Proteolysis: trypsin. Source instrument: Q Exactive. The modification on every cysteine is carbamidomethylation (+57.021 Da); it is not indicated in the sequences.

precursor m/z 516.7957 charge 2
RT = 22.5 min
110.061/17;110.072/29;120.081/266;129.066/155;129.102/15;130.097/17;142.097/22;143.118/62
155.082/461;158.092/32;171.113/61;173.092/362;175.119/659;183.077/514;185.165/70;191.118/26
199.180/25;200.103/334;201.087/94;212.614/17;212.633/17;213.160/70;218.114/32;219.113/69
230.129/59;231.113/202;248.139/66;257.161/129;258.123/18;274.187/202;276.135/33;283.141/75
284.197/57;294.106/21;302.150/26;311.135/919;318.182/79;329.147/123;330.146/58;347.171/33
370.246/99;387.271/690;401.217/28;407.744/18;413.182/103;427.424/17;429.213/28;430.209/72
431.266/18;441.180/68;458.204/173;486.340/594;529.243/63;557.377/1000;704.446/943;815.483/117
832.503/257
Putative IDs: {"AEQFAVLVR": "55%", "EAQFAVLVR": "45%"}
Precursor neutral mass: 1031.577 Da
Ions assigned (first sequence): y5 at 557.38 | y6 at 704.45 | b3-H2O at 311.14 | y3 at 387.27 | y1 at 175.12 | y4 at 486.34 | b2-H2O at 183.08 | a2 at 173.09 | immonium F at 120.08 | y7 at 832.50 | y2 at 274.19 | b4-H2O at 458.20 | y2-NH3 at 257.16 | b3 at 329.15 | y7-NH3 at 815.48 | y3-NH3 at 370.25 | b2 at 201.09 | int. FAV at 318.18 | int. VL at 213.16 | int. VL-CO at 185.17 | int. FA at 219.11 | int. QF-CO at 248.14 | b5-H2O at 529.24 | int. AV-CO at 143.12 | int. AV at 171.11 | int. AVL at 284.20 | int. QF at 276.14 | int. QFA at 347.17 | y1-NH3 at 158.09 | int. FA-CO at 191.12 | int. FAVL at 431.27